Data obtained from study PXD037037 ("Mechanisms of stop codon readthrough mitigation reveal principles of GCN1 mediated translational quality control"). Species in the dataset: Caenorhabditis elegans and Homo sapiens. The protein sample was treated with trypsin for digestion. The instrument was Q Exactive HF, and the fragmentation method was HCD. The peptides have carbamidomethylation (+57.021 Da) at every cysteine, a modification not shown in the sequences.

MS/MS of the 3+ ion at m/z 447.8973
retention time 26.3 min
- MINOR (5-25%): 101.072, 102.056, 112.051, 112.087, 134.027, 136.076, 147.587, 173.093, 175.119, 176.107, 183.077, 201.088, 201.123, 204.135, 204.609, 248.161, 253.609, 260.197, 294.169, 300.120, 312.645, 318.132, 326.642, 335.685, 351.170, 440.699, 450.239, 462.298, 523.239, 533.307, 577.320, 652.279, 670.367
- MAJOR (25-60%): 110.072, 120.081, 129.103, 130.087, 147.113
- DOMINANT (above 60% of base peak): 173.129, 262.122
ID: RHNDELDTTIK (very high)
Mods: none
Molecular formula: C55H92N18O21
Monoisotopic mass: 1340.6684 Da
Error: +1.2 ppm
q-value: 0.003
Protein match: Rootletin-like coiled-coil domain-containing protein (lfi-1, A0A5E4LWV7)
Location: 908-918
Protein's organism: Caenorhabditis elegans
Neutral mass: 1340.670 Da
Order taken from the database: R1-H2
Peak assignments: Imm-E 102.056; Imm-H 110.072; Imm-R-NH3 112.087; y_1-H2O 129.103; y_1-NH3 130.087; y_1 147.113; b_2++ 147.587; b_3++ 204.609; b_4-NH3++ 253.609; y_2 260.197; b_4++ 262.122; b_2 294.169; b_5-NH3++ 318.132; b_5++ 326.642; b_7++ 440.699; y_4 462.298; b_4 523.239; y_5 577.320; b_5 652.279